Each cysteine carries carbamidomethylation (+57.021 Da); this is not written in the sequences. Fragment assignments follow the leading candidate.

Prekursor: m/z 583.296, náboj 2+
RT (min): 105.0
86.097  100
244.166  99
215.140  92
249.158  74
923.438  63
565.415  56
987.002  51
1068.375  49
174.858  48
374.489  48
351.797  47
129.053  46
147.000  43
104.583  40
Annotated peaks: none made
Likeliest peptide: unknown
Precursor neutral mass: 1164.577 Da

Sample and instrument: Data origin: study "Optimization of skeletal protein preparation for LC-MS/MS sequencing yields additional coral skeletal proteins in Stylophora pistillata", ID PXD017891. The biological material was derived from Stylophora pistillata. The sample: material: skeleton organic matrix; extract: water-insoluble organic matrix (ISOM). The digest was prepared with trypsin. MS instrument: Orbitrap Fusion Lumos.